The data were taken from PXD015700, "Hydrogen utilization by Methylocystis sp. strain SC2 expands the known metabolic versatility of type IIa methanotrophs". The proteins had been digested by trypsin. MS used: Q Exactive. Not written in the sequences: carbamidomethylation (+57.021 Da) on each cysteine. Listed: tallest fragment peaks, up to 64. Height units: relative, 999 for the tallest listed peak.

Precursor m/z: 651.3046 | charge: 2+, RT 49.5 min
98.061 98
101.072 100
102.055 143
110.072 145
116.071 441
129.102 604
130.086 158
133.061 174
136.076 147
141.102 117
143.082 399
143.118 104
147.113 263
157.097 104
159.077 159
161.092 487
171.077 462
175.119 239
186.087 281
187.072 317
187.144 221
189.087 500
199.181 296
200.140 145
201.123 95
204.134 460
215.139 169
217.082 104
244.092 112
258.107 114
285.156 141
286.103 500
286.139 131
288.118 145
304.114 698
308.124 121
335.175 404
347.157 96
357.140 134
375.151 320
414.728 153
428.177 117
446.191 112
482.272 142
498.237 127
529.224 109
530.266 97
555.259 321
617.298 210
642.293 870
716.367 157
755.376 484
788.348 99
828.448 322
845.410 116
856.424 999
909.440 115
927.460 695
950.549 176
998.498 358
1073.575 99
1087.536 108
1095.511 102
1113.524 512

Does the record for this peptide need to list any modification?
Yes. Modification entry: oxidation on M11.

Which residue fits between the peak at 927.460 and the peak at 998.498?
A gap of 71.038 fits alanine (A), residue mass 71.037.

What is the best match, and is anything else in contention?
  STDAATLAGYM[Oxidation]GK (high, 99%)

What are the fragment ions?
147.113: y1, 204.134: y2, 642.293: y6, 755.376: y7, 856.424: y8, 927.460: y9, 998.498: y10, 1113.524: y11, 189.087: b2, 304.114: b3, 375.151: b4, 446.191: b5, 129.102: y1-H2O, 130.086: y1-NH3, 1095.511: y11-H2O, 171.077: b2-H2O, 286.103: b3-H2O, 357.140: b4-H2O, 428.177: b5-H2O, 529.224: b6-H2O, 161.092: a2, 347.157: a4, 143.082: int(AA), 159.077: int(DA-CO), 187.072: int(DA), 187.144: int(TL-CO), 215.139: int(TL), 217.082: int(TD), 258.107: int(DAA), 288.118: int(TDA), 136.076: imm. Y

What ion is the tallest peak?
The peak at m/z 856.424 is the ion y8, which here means the last 8 residues (TLAGYMGK), charge 1+.